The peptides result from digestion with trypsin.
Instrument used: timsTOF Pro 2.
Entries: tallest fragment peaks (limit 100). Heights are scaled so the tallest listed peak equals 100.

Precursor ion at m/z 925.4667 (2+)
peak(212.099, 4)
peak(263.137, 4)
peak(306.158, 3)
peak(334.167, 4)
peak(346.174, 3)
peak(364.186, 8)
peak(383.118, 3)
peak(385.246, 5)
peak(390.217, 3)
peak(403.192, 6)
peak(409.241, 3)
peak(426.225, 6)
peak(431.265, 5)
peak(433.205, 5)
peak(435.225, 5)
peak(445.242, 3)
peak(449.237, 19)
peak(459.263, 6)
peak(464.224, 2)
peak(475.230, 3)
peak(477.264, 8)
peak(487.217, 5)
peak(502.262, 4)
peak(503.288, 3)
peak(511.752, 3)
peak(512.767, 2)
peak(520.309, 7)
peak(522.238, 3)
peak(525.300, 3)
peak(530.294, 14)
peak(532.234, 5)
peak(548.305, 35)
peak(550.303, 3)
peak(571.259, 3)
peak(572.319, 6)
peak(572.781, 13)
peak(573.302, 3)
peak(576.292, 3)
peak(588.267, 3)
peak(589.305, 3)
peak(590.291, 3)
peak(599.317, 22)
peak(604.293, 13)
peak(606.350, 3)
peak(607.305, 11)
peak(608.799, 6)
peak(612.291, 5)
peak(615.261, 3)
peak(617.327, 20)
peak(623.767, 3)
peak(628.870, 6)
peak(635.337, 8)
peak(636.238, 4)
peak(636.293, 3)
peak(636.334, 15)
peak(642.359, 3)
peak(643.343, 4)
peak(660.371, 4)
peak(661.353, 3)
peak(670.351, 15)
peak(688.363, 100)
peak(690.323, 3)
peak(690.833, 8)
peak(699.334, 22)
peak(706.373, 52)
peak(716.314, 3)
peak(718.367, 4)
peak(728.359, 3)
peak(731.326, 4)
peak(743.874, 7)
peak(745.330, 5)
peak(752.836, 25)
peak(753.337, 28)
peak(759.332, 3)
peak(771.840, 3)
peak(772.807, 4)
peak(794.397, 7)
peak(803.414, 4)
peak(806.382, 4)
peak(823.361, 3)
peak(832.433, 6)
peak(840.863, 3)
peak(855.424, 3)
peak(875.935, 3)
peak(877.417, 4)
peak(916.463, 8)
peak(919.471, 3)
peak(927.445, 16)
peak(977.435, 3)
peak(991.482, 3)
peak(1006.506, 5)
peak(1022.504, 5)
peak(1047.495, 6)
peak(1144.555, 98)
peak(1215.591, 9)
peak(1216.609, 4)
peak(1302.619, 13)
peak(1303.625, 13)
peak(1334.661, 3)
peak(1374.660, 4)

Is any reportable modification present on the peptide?
No, there is none to report.

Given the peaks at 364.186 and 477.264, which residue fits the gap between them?
Difference 113.078, in line with leucine or isoleucine (L/I) (residue mass 113.084).

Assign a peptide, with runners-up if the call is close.
VYTLASAPGGSQTVEVDR - confident, 99%

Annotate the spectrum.
y5 617.33 | y6 718.37 | y10 1047.50 | y11 1144.56 | y11++ 572.78 | y12 1215.59 | y13 1302.62 | y15++ 743.87 | y16++ 794.40 | y17++ 875.94 | b2 263.14 | b3 364.19 | b4 477.26 | b5 548.31 | b6 635.34 | b7 706.37 | y5-H2O 599.32 | b3-H2O 346.17 | b4-H2O 459.26 | b5-H2O 530.29 | b7-H2O 688.36 | a5 520.31 | parent-H2O++ 916.46 | int YTLA 449.24 | y13 M+1 1303.63

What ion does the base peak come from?
m/z 688.363 is identified as b7-H2O, representing the first 7 residues (VYTLASA), charge 1+ after loss of water.

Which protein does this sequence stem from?
Minor tail protein (5, Q9B0B6), residues 110 to 127.